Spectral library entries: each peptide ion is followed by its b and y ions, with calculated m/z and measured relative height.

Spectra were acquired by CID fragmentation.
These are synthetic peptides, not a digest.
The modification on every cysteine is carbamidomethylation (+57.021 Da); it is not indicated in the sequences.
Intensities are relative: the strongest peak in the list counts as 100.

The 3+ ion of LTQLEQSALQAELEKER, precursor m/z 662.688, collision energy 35
215.139 ... 5% b2, 304.162 ... 1% y2, 337.695 ... 1% y5++, 343.198 ... 6% b3, 402.217 ... 1% y6++, 432.257 ... 2% y3, 437.735 ... 3% y7++, 456.282 ... 6% b4,
501.764 ... 3% y8++, 558.306 ... 5% y9++, 561.299 ... 1% y4, 585.324 ... 51% b5, 593.825 ... 7% y10++, 637.341 ... 22% y11++, 674.383 ... 1% y5, 701.370 ... 34% y12++,
713.383 ... 2% b6, 765.892 ... 75% y13++, 800.415 ... 1% b7, 803.426 ... 1% y6, 822.434 ... 89% y14++, 871.452 ... 2% b8, 874.463 ... 1% y7, 886.463 ... 100% y15++,
906.473 ... 3% b16++, 936.987 ... 15% y16++, 984.536 ... 1% b9, 1002.521 ... 1% y8, 1112.595 ... 1% b10, 1115.605 ... 1% y9, 1183.632 ... 1% b11, 1186.643 ... 1% y10,
1273.675 ... 1% y11, 1312.674 ... 1% b12, 1401.733 ... 1% y12, 1425.758 ... 1% b13

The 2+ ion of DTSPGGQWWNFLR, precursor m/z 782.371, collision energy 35
288.203 ... 2% y2, 304.114 ... 1% b3, 401.167 ... 1% b4, 435.271 ... 3% y3, 458.188 ... 1% b5, 461.240 ... 1% y6++, 515.210 ... 1% b6, 525.269 ... 1% y7++,
549.314 ... 7% y4, 582.291 ... 1% y9++, 630.817 ... 100% y10++, 643.268 ... 2% b7, 674.333 ... 35% y11++, 724.857 ... 2% y12++, 735.394 ... 8% y5, 829.348 ... 3% b8,
921.473 ... 10% y6, 1015.427 ... 3% b9, 1049.532 ... 2% y7, 1106.553 ... 2% y8, 1129.470 ... 1% b10, 1163.574 ... 2% y9, 1260.627 ... 5% y10, 1276.538 ... 1% b11,
1347.659 ... 1% y11, 1389.622 ... 2% b12

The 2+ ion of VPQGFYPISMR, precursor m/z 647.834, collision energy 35
197.128 ... 1% b2, 302.168 ... 1% y5++, 306.159 ... 1% y2, 325.187 ... 2% b3, 382.208 ... 2% b4, 383.699 ... 1% y6++, 393.191 ... 4% y3, 457.234 ... 1% y7++,
506.276 ... 1% y4, 529.277 ... 5% b5, 549.774 ... 3% y9++, 598.300 ... 100% y10++, 603.328 ... 27% y5, 692.340 ... 6% b6, 766.392 ... 20% y6, 789.393 ... 1% b7,
902.477 ... 2% b8, 913.460 ... 7% y7, 970.482 ... 26% y8, 989.509 ... 1% b9, 1098.540 ... 14% y9, 1120.550 ... 1% b10, 1195.593 ... 1% y10

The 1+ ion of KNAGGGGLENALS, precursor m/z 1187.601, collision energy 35
371.204 ... 1% b4, 404.214 ... 1% y4, 428.225 ... 1% b5, 485.247 ... 2% b6, 533.257 ... 1% y5, 542.268 ... 4% b7, 646.341 ... 1% y6, 655.352 ... 8% b8,
703.362 ... 1% y7, 760.384 ... 1% y8, 784.395 ... 20% b9, 817.405 ... 2% y9, 874.427 ... 5% y10, 898.438 ... 17% b10, 945.464 ... 7% y11, 969.475 ... 29% b11,
1059.506 ... 10% y12, 1082.559 ... 100% b12

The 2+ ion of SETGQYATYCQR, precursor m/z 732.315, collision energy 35
217.082 ... 2% b2, 303.178 ... 8% y2, 318.130 ... 5% b3, 375.151 ... 2% b4, 399.682 ... 1% y6++, 463.208 ... 62% y3, 481.213 ... 1% y7++, 503.210 ... 14% b5,
545.243 ... 2% y8++, 573.753 ... 2% y9++, 626.271 ... 65% y4, 666.273 ... 26% b6, 688.799 ... 2% y11++, 727.319 ... 25% y5, 737.310 ... 4% b7, 798.356 ... 100% y6,
838.358 ... 16% b8, 961.420 ... 78% y7, 1001.421 ... 17% b9, 1089.478 ... 10% y8, 1146.500 ... 18% y9, 1161.452 ... 4% b10, 1247.547 ... 7% y10, 1289.510 ... 5% b11,
1376.590 ... 1% y11